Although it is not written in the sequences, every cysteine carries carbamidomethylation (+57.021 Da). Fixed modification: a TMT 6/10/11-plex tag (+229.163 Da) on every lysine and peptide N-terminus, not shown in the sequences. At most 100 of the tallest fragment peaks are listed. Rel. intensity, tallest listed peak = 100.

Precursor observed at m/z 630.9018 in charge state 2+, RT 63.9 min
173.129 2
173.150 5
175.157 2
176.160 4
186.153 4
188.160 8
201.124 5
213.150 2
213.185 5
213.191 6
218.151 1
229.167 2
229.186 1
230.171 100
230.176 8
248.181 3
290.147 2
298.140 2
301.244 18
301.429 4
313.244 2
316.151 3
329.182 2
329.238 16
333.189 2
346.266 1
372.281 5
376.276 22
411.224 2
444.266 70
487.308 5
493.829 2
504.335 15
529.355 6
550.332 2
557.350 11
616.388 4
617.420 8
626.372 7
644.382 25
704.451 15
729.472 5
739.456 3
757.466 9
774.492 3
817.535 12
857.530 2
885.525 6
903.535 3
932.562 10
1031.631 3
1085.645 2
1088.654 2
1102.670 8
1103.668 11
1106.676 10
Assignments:
- y1 +K, 376.276
- y2 +Q, 504.335
- y3 +L, 617.420
- y4 +S, 704.451
- y5 +I, 817.535
- y6 +D, 932.562
- b1 +V, 329.238
- b2 +D, 444.266
- b3 +I, 557.350
- b4 +S, 644.382
- b5 +L, 757.466
- b6 +Q, 885.525
- y2-NH3, 487.308
- b4-H2O, 626.372
- b5-H2O, 739.456
- a1, 301.244
- a3, 529.355
- a4, 616.388
- a5, 729.472
- a6, 857.530
- int. IS-CO, 173.129
- int. IS, 201.124
- int. DIS-H2O, 298.140
- int. DIS, 316.151
- int. SLQ, 329.182
- tag ion, 230.171
ID: VDISLQK
Estimated confidence: very high
Close rivals: nothing close
Modifications: only the fixed ones; Theoretical neutral mass: 1259.7855 Da; Error: +2.8 ppm; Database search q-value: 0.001; From protein: Metabotropic glycine receptor (Gpr158, Q8C419); Residues: 306-312; Species: Mus musculus; Measured neutral mass: 1259.789 Da; Order not shown by the fragments: none

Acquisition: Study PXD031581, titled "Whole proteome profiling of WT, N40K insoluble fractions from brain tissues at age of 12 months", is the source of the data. Taxon: Mus musculus. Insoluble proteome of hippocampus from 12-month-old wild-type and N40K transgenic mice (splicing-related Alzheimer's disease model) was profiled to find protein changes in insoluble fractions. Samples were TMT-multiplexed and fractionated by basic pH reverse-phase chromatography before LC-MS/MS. Recorded for this sample: run type: fraction series; material: hippocampus; time: 12 months of age; extract: RIPA-insoluble fraction (8 M urea, 2% SDS); tmt mix: wild type and N40K transgenic; fraction: 15. Proteins were proteolysed with trypsin. Note that the data were acquired on Q Exactive HF with HCD fragmentation.